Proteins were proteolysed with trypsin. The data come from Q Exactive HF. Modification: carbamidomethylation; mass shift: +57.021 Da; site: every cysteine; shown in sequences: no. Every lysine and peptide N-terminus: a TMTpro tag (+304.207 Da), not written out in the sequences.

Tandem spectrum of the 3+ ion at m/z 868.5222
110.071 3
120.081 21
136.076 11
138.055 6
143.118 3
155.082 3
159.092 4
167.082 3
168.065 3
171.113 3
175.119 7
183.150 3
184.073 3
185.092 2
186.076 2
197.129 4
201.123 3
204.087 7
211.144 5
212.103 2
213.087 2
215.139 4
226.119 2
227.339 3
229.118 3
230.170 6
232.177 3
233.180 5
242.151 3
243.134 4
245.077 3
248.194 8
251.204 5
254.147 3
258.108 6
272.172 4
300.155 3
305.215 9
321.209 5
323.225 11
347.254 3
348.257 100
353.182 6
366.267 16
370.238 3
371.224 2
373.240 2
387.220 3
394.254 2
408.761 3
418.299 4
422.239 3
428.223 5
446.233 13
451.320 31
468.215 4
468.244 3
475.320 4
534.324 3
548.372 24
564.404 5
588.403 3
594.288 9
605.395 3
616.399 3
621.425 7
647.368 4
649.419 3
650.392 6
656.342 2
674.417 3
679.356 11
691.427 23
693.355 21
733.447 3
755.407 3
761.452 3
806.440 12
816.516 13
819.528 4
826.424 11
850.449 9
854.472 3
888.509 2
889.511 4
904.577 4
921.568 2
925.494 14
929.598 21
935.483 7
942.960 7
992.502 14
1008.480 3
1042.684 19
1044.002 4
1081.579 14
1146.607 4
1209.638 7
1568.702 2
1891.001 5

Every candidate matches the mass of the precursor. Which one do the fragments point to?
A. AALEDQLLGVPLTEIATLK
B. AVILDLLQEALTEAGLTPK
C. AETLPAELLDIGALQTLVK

B, i.e. AVILDLLQEALTEAGLTPK. Ion matches (b and y): 2 for A, 9 for B and 1 for C.

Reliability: 99%
Peak identities: 348.26: a(1); 451.32: y(1); 548.37: y(2); 929.60: b(6); 1042.68: b(7); 816.52: b(5); 305.22: whole tag; 258.11: internal EAG; 819.53: y(5); 475.32: b(2); 649.42: y(3); 588.40: b(3); 242.15: internal AGL; 373.24: y(4)-NH3^2+
Further peaks fit a co-eluting peptide: CEVIEGLEDDTAVVALELQGVVFPYFPR (4+, m/z 868.20): 175.12: y(1); 272.17: y(2); 594.29: b(2); 679.36: y(5); 693.36: b(3); 806.44: b(4); 826.42: y(6); 925.49: y(7); 935.48: b(5); 992.50: b(6); 1081.58: y(9); 1209.64: y(10)